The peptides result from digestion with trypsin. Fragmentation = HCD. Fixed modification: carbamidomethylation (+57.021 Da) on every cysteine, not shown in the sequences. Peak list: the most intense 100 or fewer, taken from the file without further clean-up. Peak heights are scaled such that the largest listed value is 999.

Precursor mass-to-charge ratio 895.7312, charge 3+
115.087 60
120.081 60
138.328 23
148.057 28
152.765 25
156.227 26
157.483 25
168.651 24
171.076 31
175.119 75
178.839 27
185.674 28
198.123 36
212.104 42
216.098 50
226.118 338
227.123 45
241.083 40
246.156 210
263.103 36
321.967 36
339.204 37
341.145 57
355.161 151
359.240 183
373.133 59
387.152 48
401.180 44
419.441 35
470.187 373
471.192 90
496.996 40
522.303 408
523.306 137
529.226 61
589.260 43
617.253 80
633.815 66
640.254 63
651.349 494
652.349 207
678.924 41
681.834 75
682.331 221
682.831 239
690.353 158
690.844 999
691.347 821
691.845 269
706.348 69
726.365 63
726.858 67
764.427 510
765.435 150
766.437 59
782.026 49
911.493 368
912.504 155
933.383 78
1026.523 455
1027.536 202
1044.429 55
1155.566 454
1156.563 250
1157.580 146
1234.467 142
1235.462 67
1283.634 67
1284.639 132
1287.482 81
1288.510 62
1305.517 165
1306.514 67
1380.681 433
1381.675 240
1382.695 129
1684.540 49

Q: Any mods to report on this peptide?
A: Yes. To be listed: deamidation on Q20.

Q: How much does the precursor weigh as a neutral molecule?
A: Result 2684.172 Da; calc: (m/z − 1.00728) × 3.

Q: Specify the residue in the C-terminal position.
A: Arginine [R].

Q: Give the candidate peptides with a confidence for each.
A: AASESTEQEEGDAPQEDFIQ(+0.98)YIAR (99%)

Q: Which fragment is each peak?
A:
  115.087 a2
  120.081 imm. F
  175.119 y1
  198.123 int. PQ-CO
  212.104 b3-H2O
  226.118 int. PQ
  227.123 int. PQ 13C
  246.156 y2
  263.103 int. DF
  341.145 b4-H2O
  355.161 int. PQE
  359.240 y3
  373.133 int. QED
  387.152 int. EQE
  470.187 int. PQED
  471.192 int. PQED 13C
  522.303 y4
  523.306 y4 13C
  529.226 b6-H2O
  617.253 int. PQEDF
  633.815 y10-NH3 2+
  651.349 y5
  652.349 y5 13C
  681.834 y11-H2O 2+
  682.331 y11-NH3 2+
  682.831 y11-NH3 2+ 13C
  690.844 y11 2+
  691.347 y11 2+ 13C
  691.845 y11 2+ 13C2
  726.365 y12 2+
  764.427 y6
  765.435 y6 13C
  766.437 y6 13C2
  911.493 y7
  912.504 y7 13C
  933.383 b9
  1026.523 y8
  1044.429 b10-H2O
  1155.566 y9
  1156.563 y9 13C
  1234.467 b12
  1235.462 b12 13C
  1283.634 y10
  1287.482 b13-H2O
  1305.517 b13
  1306.514 b13 13C
  1380.681 y11
  1381.675 y11 13C

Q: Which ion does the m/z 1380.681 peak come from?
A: The ion observed at m/z 1380.681 is y11. It represents the last 11 residues (PQEDFIQYIAR), charge 1+.

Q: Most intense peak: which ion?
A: m/z 690.844 is y11 2+: the last 11 residues (PQEDFIQYIAR), charge 2+.

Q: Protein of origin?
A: Voltage-dependent calcium channel beta subunit-associated regulatory protein (CBARP, Q8N350), residues 339 to 362.